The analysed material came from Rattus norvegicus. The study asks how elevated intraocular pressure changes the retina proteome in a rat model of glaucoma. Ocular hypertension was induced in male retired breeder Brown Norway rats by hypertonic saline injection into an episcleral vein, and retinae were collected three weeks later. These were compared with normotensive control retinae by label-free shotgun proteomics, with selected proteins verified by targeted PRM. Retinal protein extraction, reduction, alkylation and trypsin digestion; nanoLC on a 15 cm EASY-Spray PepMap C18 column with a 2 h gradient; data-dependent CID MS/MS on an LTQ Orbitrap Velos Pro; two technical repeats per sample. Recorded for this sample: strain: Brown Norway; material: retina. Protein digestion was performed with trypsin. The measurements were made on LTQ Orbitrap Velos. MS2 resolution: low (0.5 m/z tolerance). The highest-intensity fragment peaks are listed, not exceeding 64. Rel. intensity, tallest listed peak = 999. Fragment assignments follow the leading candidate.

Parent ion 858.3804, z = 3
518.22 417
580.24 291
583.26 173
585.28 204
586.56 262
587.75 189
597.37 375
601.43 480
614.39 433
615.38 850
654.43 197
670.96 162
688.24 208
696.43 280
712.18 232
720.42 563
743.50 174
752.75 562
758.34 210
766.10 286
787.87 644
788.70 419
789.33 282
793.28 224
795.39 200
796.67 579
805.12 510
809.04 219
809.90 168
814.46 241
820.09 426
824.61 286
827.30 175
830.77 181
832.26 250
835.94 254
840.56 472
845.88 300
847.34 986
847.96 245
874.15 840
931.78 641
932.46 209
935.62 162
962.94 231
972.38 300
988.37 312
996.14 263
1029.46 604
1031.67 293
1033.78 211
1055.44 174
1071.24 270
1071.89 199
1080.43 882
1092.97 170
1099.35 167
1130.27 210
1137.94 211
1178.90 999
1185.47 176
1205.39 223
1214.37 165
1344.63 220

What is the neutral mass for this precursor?
2572.119 Da, where the mass equals 3 times (m/z − 1.00728).

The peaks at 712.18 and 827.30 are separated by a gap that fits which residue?
The gap amounts to 115.12; the matching residue is aspartate (D) at residue mass 115.03.

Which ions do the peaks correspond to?
518.22 (y(6)), 583.26 (b(6)), 688.24 (y(14)^2 or y(21)^3), 712.18 (b(7)), 720.42 (y(22)^3), 752.75 (y(15)^2), 787.87 (y(16)^2), 796.67 (y(24)^3), 820.09 (y(25)^3), 827.30 (b(8)), 832.26 (y(9)), 845.88 (y(17)^2), 874.15 (y(18)^2), 931.78 (y(19)^2), 935.62 (b(18)^2), 996.14 (y(20)^2), 1031.67 (y(21)^2 or y(11)), 1080.43 (y(22)^2), 1092.97 (b(22)^2), 1178.90 (b(24)^2), 1214.37 (b(25)^2)

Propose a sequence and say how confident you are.
DANNPAEDGDAKTDQAQKADGAGDAK
P(correct): 99%
Other possibilities: none in contention

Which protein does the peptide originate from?
Non-histone chromosomal protein HMG-17 (Hmgn2, P18437), residues 65 to 90.

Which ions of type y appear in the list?
y6, y9, y15, y16, y17, y18, y19, y20, y22, y24 and y25.